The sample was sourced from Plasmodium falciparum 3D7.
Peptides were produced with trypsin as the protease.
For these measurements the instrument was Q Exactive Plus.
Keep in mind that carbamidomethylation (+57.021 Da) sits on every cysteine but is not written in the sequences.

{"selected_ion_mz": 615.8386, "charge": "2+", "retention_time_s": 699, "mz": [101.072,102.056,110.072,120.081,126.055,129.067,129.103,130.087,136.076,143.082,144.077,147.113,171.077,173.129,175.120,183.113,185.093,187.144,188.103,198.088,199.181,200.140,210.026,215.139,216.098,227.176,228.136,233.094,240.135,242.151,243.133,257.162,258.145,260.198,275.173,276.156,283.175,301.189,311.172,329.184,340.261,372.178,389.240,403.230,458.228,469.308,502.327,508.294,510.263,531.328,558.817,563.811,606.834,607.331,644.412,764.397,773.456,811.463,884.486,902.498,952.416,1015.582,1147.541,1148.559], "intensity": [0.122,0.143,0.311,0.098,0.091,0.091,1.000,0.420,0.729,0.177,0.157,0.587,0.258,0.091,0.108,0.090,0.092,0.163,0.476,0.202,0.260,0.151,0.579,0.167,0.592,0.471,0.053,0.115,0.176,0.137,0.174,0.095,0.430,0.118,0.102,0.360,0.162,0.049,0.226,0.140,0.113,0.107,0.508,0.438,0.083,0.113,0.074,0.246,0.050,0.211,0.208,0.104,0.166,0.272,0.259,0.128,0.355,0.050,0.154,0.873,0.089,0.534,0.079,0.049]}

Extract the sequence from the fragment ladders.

Taking the precursor at m/z 615.8386 with its charge of 2+, we get a neutral mass of 1229.663 Da.

y series, read from the C-terminus, beginning at water plus a proton (19.018):
y1 147.113: +128.095 = K
y2 275.173: +128.060 = Q
y ion 403.230: +128.057 = maybe Q, or A + G; order not shown
y ion 531.328: +128.098 = K
y ion 644.412: +113.084 = L/I
y ion 773.456: +129.044 = E
y ion 902.498: +129.042 = E
y ion 1015.582: +113.084 = L/I
The whole peptide (MH+) lies 215.09 above the last y ion, matching maybe N + T, or Q + S; order not shown

The b ladder begins at 1.007 (a proton) and is read from the N-terminus:
b2 216.098: +215.091 = maybe N + T, or Q + S; order not shown
b3 329.184: +113.086 = L/I
b4 458.228: +129.044 = E

Result: <gap 215.091>LEELK<gap 128.057>QK, incomplete where a mass is shown. Leu and Ile weigh the same, so both are written L.

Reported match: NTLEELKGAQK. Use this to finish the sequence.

Gap 215.091 -> NT (215.091)
Gap 128.057 -> GA (128.059)
The whole peptide comes to 1229.662 Da, against 1229.663 measured.

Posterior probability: 99%
Assigned peaks:
147.113  y1
275.173  y2
403.230  y4
531.328  y5
644.412  y6
773.456  y7
902.498  y8
1015.582  y9
508.294  y9 2+
558.817  y10 2+
216.098  b2
329.184  b3
458.228  b4
129.103  y1-H2O
130.087  y1-NH3
257.162  y2-H2O
258.145  y2-NH3
884.486  y8-H2O
198.088  b2-H2O
311.172  b3-H2O
188.103  a2
301.189  a3
606.834  precursor-H2O 2+
607.331  precursor-NH3 2+
129.067  internal-GA
187.144  internal-TL-CO
215.139  internal-TL
243.133  internal-LE
372.178  internal-LEE
101.072  imm Q
102.056  imm E